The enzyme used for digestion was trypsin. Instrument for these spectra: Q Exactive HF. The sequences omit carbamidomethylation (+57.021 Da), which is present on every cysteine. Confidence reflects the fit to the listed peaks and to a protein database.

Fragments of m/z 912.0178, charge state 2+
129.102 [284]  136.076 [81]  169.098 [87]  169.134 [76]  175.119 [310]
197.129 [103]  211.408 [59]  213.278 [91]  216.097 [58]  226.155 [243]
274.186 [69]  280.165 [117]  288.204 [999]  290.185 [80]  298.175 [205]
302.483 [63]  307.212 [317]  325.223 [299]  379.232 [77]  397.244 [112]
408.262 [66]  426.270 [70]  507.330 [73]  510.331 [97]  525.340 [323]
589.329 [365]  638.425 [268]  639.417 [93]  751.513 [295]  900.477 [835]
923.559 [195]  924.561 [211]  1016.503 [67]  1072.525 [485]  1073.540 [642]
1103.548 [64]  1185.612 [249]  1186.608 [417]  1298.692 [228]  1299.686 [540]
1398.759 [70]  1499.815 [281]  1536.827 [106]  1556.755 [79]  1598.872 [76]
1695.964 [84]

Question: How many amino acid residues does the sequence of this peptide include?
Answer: 17 residues.

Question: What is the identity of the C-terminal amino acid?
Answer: Residue: arginine (R).

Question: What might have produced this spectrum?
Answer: KPVTVLIGDPVDVSDLR (prob. 0.99)

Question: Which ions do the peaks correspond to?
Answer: 169.134 = int. PV-CO, 175.119 = y1, 197.129 = int. PV, 226.155 = b2, 280.165 = int. PVT-H2O, 288.204 = y2, 298.175 = int. PVT, 307.212 = b3-H2O, 325.223 = b3, 397.244 = int. PVTV, 408.262 = b4-H2O, 426.270 = b4, 507.330 = b5-H2O, 510.331 = int. PVTVL, 525.340 = b5, 589.329 = y5, 638.425 = b6, 751.513 = b7, 900.477 = y8, 923.559 = b9, 924.561 = b9 isotope, 1072.525 = y10, 1185.612 = y11, 1298.692 = y12

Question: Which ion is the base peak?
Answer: That's y2 at m/z 288.204, in other words the last 2 residues (LR), charge 1+.

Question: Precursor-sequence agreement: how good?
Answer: Calculated m/z: 912.0173; error: +0.6 ppm.